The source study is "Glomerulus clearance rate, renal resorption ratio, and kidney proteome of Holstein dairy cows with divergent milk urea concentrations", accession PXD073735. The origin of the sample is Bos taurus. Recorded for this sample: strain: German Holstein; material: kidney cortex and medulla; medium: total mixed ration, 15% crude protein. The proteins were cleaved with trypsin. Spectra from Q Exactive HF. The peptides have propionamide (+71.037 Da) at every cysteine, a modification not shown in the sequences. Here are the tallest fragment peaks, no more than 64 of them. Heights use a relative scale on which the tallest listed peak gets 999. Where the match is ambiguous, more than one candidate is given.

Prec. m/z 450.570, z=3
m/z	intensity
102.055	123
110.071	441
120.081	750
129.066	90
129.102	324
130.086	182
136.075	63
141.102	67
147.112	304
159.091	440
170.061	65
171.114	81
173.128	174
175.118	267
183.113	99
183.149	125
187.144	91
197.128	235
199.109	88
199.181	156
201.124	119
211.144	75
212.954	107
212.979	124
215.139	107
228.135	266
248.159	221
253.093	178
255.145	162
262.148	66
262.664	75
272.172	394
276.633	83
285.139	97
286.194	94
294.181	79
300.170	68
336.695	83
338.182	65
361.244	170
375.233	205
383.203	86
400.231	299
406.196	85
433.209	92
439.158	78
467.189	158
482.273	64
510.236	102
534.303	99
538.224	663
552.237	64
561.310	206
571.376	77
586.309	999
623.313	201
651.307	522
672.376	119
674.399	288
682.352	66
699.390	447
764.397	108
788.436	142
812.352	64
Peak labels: {"y1 +R": 175.12, "y2 +P": 272.17, "y3 +Q": 400.23, "y4 +W": 586.31, "y5 +L": 699.39, "b2 +HD": 253.09, "b4 +VD": 467.19, "b5 +A": 538.22, "b6 +L": 651.31, "b7 +L": 764.40, "y2-NH3": 255.15, "y3-NH3": 383.20, "a6": 623.31, "int(LW)": 300.17, "immonium H": 110.07, "immonium W": 159.09}
Proposed peptide: HDVDALLWQPR (prob. 0.99)
Modifications: none
Theoretical neutral mass: 1348.6888 Da
Share of listed intensity explained: 45%
Species: Bos taurus
Observed mass: 1348.688 Da
Residues the ladder does not order: H1-D2, V3-D4